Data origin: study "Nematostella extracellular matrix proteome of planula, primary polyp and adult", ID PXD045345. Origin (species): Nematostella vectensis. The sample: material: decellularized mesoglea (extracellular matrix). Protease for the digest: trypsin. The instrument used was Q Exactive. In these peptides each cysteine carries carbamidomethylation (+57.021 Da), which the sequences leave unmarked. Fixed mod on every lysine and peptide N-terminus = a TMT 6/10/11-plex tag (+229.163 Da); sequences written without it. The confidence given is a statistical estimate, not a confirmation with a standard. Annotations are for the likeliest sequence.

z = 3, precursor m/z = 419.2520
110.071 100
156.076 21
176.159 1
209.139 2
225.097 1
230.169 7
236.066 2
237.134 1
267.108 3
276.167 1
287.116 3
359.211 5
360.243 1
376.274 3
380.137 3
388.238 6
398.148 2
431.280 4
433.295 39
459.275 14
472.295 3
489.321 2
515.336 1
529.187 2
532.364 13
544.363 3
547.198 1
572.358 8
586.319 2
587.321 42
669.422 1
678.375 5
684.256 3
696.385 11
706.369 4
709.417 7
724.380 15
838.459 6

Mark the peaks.
110.071 is H immonium; 209.139 is int(HV-CO); 230.169 is whole tag; 237.134 is int(HV); 359.211 is b1; 376.274 is y1; 433.295 is y2; 472.295 is b2; 515.336 is y3-NH3; 532.364 is y3; 587.321 is b3; 669.422 is y4; 696.385 is a4; 706.369 is b4-H2O; 724.380 is b4

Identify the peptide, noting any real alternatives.
  ELDHVGK (confident)